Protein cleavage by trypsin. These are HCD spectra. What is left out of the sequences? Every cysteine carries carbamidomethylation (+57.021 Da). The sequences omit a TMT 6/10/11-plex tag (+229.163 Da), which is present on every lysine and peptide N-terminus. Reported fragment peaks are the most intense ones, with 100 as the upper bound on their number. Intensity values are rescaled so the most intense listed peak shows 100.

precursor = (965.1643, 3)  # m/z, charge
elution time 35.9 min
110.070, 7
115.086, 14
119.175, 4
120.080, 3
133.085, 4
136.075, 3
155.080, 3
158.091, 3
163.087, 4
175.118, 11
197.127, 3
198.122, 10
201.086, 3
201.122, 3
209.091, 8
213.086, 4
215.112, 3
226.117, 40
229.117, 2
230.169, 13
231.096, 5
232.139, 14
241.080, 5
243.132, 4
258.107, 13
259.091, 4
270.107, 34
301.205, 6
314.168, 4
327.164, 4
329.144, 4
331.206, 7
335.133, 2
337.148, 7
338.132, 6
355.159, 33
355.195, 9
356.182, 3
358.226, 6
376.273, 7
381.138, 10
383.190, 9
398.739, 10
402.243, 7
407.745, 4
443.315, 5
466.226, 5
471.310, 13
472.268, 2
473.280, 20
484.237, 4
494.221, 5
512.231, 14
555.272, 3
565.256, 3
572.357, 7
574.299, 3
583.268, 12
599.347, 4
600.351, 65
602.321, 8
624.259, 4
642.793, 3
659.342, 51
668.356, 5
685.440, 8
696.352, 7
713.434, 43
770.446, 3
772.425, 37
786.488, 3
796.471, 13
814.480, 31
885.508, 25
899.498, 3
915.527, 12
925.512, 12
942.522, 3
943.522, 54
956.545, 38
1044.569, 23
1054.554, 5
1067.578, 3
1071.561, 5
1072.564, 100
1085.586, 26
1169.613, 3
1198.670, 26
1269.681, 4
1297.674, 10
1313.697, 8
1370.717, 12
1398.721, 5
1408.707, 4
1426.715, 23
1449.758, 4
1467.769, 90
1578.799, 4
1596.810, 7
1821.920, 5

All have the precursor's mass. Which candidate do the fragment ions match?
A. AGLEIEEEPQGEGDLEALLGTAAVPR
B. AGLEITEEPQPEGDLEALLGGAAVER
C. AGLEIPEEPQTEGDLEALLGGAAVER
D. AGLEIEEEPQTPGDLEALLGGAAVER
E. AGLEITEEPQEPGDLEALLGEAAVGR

AGLEITEEPQEPGDLEALLGEAAVGR, candidate E. Tally of matched b and y ions: 6 for A, 22 for B, 15 for C, 17 for D and 28 for E.

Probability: 99%
Peak annotations: 175.118 y1 +R | 232.139 y2 +G | 331.206 y3 +V | 402.243 y4 +A | 473.280 y5 +A | 602.321 y6 +E | 659.342 y7 +G | 772.425 y8 +L | 885.508 y9 +L | 956.545 y10 +A | 1085.586 y11 +E | 1198.670 y12 +L | 1313.697 y13 +D | 1370.717 y14 +G | 1467.769 y15 +P | 1596.810 y16 +E | 1821.920 y18 +PQ | 301.205 b1 +A | 358.226 b2 +G | 471.310 b3 +L | 600.351 b4 +E | 713.434 b5 +I | 814.480 b6 +T | 943.522 b7 +E | 1072.564 b8 +E | 1169.613 b9 +P | 1297.674 b10 +Q | 1426.715 b11 +E | 158.091 y1-17 | 215.112 y2-17 | 1067.578 y11-18 | 1449.758 y15-18 | 1578.799 y16-18 | 796.471 b6-18 | 925.512 b7-18 | 1054.554 b8-18 | 1408.707 b11-18 | 443.315 a3 | 572.357 a4 | 685.440 a5 | 786.488 a6 | 915.527 a7 | 1044.569 a8 | 1269.681 a10 | 1398.721 a11 | 155.080 int. PG | 198.122 int. PQ-28 | 201.086 int. EA | 201.122 int. DL-28 | 213.086 int. TE-18 | 226.117 int. PQ | 229.117 int. DL | 231.096 int. TE | 241.080 int. EE-18 | 243.132 int. LE | 258.107 int. QE | 259.091 int. EE | 270.107 int. PGD | 314.168 int. LEA | 329.144 int. GEAA | 337.148 int. EPQ-18 | 355.159 int. EPQ | 383.190 int. PGDL | 512.231 int. PGDLE | 583.268 int. PGDLEA | 624.259 int. PQEPGD | 230.169 whole tag